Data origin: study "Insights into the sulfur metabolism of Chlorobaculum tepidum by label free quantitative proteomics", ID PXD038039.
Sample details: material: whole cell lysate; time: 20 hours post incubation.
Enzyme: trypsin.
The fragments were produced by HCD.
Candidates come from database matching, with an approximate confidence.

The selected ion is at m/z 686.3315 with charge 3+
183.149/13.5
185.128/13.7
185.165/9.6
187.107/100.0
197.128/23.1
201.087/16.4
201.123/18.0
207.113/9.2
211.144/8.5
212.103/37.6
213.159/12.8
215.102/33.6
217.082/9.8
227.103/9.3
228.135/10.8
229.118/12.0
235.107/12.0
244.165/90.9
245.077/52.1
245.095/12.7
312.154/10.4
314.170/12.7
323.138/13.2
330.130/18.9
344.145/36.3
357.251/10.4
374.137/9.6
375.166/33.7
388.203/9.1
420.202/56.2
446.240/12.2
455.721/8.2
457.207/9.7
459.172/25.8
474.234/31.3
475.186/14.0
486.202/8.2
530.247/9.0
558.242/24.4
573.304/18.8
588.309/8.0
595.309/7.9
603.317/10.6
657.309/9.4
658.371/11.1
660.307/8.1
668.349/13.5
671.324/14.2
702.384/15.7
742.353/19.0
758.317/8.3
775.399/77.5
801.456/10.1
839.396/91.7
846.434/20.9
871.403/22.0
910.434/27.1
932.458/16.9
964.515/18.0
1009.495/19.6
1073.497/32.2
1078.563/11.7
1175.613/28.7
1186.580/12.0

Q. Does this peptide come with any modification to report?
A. Affirmative: oxidation on M13.

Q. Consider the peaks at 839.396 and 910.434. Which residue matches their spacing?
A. The gap amounts to 71.038; the matching residue is alanine (A) at residue mass 71.037.

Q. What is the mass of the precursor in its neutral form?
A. The m/z less the proton mass (1.00728), all multiplied by 3, is 2055.973 Da.

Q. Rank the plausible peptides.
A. DVDEVIAEIYAPM[Oxidation]ETFAK (99%)

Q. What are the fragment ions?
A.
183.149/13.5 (?)
185.128/13.7 (?)
185.165/9.6 (?)
187.107/100.0 (a(2))
197.128/23.1 (?)
201.087/16.4 (?)
201.123/18.0 (y(2)-17)
207.113/9.2 (?)
211.144/8.5 (?)
212.103/37.6 (?)
213.159/12.8 (?)
215.102/33.6 (b(2))
217.082/9.8 (?)
227.103/9.3 (?)
228.135/10.8 (?)
229.118/12.0 (?)
235.107/12.0 (?)
244.165/90.9 (?)
245.077/52.1 (?)
245.095/12.7 (?)
312.154/10.4 (?)
314.170/12.7 (internal-IAE)
323.138/13.2 (?)
330.130/18.9 (b(3))
344.145/36.3 (internal-VDE)
357.251/10.4 (?)
374.137/9.6 (internal-PM[Oxidation]E)
375.166/33.7 (?)
388.203/9.1 (y(7)-64^2)
420.202/56.2 (y(7)^2)
446.240/12.2 (?)
455.721/8.2 (y(8)^2)
457.207/9.7 (?)
459.172/25.8 (b(4))
474.234/31.3 (?)
475.186/14.0 (internal-PM[Oxidation]ET)
486.202/8.2 (?)
530.247/9.0 (a(5))
558.242/24.4 (b(5))
573.304/18.8 (?)
588.309/8.0 (?)
595.309/7.9 (y(5))
603.317/10.6 (?)
657.309/9.4 (?)
658.371/11.1 (?)
660.307/8.1 (?)
668.349/13.5 (?)
671.324/14.2 (b(6))
702.384/15.7 (?)
742.353/19.0 (?)
758.317/8.3 (?)
775.399/77.5 (y(7)-64)
801.456/10.1 (?)
839.396/91.7 (y(7))
846.434/20.9 (y(8)-64)
871.403/22.0 (b(8))
910.434/27.1 (y(8))
932.458/16.9 (?)
964.515/18.0 (?)
1009.495/19.6 (y(9)-64)
1073.497/32.2 (y(9))
1078.563/11.7 (?)
1175.613/28.7 (?)
1186.580/12.0 (y(10))

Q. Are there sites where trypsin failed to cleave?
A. None.

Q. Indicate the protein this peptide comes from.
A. Adenylylsulfate reductase, alpha subunit (apsA, Q8KE27), residues 497 to 514.